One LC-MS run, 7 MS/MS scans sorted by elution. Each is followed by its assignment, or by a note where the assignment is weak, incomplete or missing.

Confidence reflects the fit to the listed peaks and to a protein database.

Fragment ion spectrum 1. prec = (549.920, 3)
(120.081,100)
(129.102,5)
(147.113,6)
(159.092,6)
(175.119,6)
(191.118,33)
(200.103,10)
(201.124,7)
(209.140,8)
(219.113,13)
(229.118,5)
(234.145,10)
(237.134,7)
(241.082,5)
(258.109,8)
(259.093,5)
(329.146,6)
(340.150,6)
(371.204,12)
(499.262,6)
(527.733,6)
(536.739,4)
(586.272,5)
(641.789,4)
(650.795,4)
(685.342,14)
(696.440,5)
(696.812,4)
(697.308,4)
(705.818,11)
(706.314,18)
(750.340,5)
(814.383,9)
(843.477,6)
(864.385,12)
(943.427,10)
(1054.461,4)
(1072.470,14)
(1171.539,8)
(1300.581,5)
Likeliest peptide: FAQEVEEEWQHSK isolated at M+1 (confident, 99%)
Modifications: none
Intensity explained: 86%
Bond coverage: 12 of 12
Ion assignments: 120.08 (imm(F)) | 129.10 (y1-H2O) | 147.11 (y1) | 159.09 (imm(W)) | 191.12 (a2) | 200.10 (internal-AQ) | 201.12 (internal-EV-CO) | 219.11 (b2) | 229.12 (internal-EV) | 234.15 (y2) | 241.08 (internal-EE-H2O) | 258.11 (internal-QE) | 259.09 (internal-EE) | 329.15 (internal-AQE) | 371.20 (y3) | 499.26 (y4) | 527.73 (y8-H2O++) | 536.74 (y8++) | 586.27 (y9++) | 641.79 (y10-H2O++) | 650.80 (y10++) | 685.34 (y5) | 705.82 (y11-H2O++) | 706.31 (y11-NH3++) | 750.34 (y12++) | 814.38 (y6) | 943.43 (y7) | 1054.46 (y8-H2O) | 1072.47 (y8) | 1171.54 (y9) | 1300.58 (y10)

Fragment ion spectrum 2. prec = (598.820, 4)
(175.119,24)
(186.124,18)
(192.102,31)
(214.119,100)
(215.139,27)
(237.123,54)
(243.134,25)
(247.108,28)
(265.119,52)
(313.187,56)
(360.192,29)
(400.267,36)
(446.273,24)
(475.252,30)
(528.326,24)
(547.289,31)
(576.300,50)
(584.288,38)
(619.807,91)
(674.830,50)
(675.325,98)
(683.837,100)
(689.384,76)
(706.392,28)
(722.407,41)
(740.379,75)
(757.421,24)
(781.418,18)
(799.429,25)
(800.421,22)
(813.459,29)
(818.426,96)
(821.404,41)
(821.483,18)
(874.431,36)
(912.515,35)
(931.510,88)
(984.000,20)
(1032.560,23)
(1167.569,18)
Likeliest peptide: VNVLGTTNLLQAC[Carbamidomethyl]ADVGHQPRK isolated at M+1 (confident, 99%)
Modifications: carbamidomethylation on C13
Intensity explained: 48%
Bond coverage: 10 of 21
Ion assignments: 186.12 (a2) | 214.12 (b2) | 313.19 (b3) | 400.27 (y3) | 528.33 (y4) | 584.29 (y10++) | 619.81 (y11++) | 674.83 (y12-H2O++) | 675.33 (y12-NH3++) | 683.84 (y12++) | 722.41 (y6) | 740.38 (y13++) | 781.42 (b8-H2O) | 799.43 (b8) | 912.52 (b9) | 1167.57 (y10)

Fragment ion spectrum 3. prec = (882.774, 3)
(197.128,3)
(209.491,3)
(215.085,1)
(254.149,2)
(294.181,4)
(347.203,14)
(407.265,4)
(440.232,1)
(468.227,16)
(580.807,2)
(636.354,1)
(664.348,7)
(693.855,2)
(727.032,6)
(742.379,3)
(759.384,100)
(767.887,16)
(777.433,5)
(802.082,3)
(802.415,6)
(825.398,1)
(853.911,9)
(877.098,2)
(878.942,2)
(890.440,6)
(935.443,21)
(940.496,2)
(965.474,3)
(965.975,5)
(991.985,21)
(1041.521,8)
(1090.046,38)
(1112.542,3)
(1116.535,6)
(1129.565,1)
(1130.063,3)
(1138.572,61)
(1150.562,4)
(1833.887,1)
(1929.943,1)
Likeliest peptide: C[Pyro-carbamidomethyl]VKPPVIYGDVYRPEPMTVDTAR (likely, 70%)
Ion assignments: 197.13 (internal-PV) | 215.09 (a2) | 294.18 (internal-PPV) | 347.20 (y3) | 407.27 (internal-PPVI) | 440.23 (a4) | 468.23 (b4) | 636.35 (a6) | 664.35 (b6) | 759.38 (y20+++) | 767.89 (y13++) | 777.43 (b7) | 802.08 (y21+++) | 802.42 (y21+++ 13C) | 825.40 (y14++) | 853.91 (y15++) | 877.10 (precursor-NH3+++) | 878.94 (b15++) | 890.44 (y8) | 935.44 (y16++) | 940.50 (b8) | 991.99 (y17++) | 1041.52 (y18++) | 1090.05 (y19++) | 1112.54 (b10) | 1116.54 (y10) | 1129.57 (y20-H2O++) | 1130.06 (y20-NH3++) | 1138.57 (y20++) | 1150.56 (b20++)

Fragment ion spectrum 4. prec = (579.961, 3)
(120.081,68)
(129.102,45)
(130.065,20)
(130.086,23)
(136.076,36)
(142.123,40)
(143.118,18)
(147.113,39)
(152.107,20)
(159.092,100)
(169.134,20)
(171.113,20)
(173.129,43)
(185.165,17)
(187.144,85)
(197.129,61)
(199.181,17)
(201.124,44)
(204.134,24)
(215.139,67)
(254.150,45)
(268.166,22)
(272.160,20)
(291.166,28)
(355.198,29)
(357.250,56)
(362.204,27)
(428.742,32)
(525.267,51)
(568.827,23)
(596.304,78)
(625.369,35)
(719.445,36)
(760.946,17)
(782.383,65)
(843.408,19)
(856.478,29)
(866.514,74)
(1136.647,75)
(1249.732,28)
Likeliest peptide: VTLEN[Deamidated]GVEIWAYASGK (probable, 90%)
Modifications: deamidation on N5
Intensity explained: 39%
Bond coverage: 9 of 15
Ion assignments: 129.10 (y1-H2O) | 130.09 (y1-NH3) | 136.08 (imm(Y)) | 147.11 (y1) | 159.09 (imm(W)) | 173.13 (a2) | 201.12 (b2) | 204.13 (y2) | 291.17 (y3) | 362.20 (y4) | 525.27 (y5) | 596.30 (y6) | 782.38 (y7) | 843.41 (b8)

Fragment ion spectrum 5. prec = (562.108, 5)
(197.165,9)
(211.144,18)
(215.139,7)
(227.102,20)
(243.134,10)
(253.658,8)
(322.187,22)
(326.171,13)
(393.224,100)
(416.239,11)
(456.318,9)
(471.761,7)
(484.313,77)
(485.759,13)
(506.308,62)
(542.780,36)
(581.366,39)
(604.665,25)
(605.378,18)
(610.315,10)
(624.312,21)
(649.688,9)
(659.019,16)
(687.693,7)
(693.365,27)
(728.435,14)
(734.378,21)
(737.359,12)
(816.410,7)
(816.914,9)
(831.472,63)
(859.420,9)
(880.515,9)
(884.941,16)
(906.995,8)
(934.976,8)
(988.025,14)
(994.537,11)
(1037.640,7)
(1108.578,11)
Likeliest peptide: KIELPFPLVHIDTGHNYPEVIAFR isolated at M+1 (confident, 99%)
Modifications: none
Intensity explained: 81%
Bond coverage: 12 of 23
Ion assignments: 211.14 (internal-LP) | 215.14 (internal-IE-CO) | 227.10 (internal-PE) | 243.13 (internal-IE) | 253.66 (y4++) | 322.19 (y2) | 326.17 (internal-PEV) | 393.22 (y3) | 416.24 (y7++) | 456.32 (a4) | 484.31 (b4) | 506.31 (y4) | 581.37 (b5) | 604.67 (b16+++) | 605.38 (y5) | 659.02 (b17+++) | 693.37 (y18+++) | 728.44 (b6) | 734.38 (b19+++) | 816.41 (y14++) | 816.91 (y14++ 13C) | 831.47 (y7) | 884.94 (y15++) | 988.03 (b17++) | 994.54 (y8) | 1037.64 (b9) | 1108.58 (y9)

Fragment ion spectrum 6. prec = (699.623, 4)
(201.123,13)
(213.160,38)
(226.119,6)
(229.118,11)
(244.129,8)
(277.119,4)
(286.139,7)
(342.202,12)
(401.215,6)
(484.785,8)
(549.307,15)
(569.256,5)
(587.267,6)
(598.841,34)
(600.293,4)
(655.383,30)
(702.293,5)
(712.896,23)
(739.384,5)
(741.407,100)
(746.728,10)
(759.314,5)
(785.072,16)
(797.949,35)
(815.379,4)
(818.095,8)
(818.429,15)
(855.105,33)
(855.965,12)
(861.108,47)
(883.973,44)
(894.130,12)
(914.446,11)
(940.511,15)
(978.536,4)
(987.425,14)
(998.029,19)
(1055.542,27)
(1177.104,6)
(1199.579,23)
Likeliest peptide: LVEVDKDDLGDLGDIVELVAQRPER isolated at M+2 (confident, 99%)
Modifications: none
Intensity explained: 86%
Bond coverage: 17 of 24
Ion assignments: 201.12 (internal-VE-CO) | 213.16 (b2) | 229.12 (internal-VE) | 244.13 (internal-DK) | 286.14 (internal-DLG) | 342.20 (b3) | 401.22 (y3) | 484.79 (y8++) | 549.31 (y9++) | 598.84 (y10++) | 600.29 (b11++) | 655.38 (y11++) | 712.90 (y12++) | 739.38 (y6-NH3) | 741.41 (y13++) | 746.73 (y20+++) | 785.07 (y21+++) | 797.95 (y14++) | 818.10 (y22+++) | 818.43 (y22+++ 13C) | 861.11 (y23+++) | 883.97 (y16++) | 894.13 (y24+++) | 914.45 (b8) | 940.51 (y17++) | 998.03 (y18++) | 1055.54 (y19++) | 1177.10 (y21++) | 1199.58 (b11)

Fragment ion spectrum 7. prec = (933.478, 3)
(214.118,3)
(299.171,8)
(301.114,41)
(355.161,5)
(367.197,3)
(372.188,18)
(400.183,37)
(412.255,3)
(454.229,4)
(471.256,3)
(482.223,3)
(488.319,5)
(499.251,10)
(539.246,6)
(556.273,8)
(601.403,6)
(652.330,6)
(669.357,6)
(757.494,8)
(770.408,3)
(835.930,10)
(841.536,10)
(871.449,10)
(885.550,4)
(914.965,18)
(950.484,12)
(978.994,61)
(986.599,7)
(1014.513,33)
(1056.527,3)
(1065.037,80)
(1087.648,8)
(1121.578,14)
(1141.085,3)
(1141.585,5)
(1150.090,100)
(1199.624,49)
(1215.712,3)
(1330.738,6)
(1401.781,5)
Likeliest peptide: DANVVGITAGASAPEEMVEDVINALRR isolated at M+1 (probable, 90%)
Modifications: none
Intensity explained: 90%
Bond coverage: 12 of 26
Ion assignments: 214.12 (internal-NV) | 299.17 (internal-INA) | 301.11 (b3) | 372.19 (a4) | 400.18 (b4) | 412.26 (internal-INAL) | 471.26 (a5) | 482.22 (b5-NH3) | 499.25 (b5) | 539.25 (b6-NH3) | 556.27 (b6) | 652.33 (b7-NH3) | 669.36 (b7) | 770.41 (b8) | 835.93 (y14++) | 841.54 (y7) | 871.45 (y15++) | 914.97 (y16++) | 950.48 (y17++) | 978.99 (y18++) | 1014.51 (y19++) | 1056.53 (b12) | 1065.04 (y20++) | 1121.58 (y21++) | 1141.09 (y22-H2O++) | 1141.59 (y22-NH3++) | 1150.09 (y22++) | 1199.62 (y23++)

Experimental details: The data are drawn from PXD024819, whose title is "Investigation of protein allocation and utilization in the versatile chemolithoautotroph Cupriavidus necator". In terms of species, the sample is from Cupriavidus necator H16. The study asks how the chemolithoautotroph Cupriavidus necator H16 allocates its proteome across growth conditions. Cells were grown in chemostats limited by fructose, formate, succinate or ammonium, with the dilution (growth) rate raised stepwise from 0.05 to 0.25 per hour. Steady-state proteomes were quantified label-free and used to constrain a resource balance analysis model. Experimental condition: strain: H16 (DSM 428); genome: GCA_000009285.2; material: whole cells; setting: chemostat steady state; medium: minimal medium, ammonium limitation (fructose carbon source); dilution rate: 0.20 per hour. Digestion of the proteins employed trypsin. For these measurements the instrument was Q Exactive HF and fragmentation was done by HCD.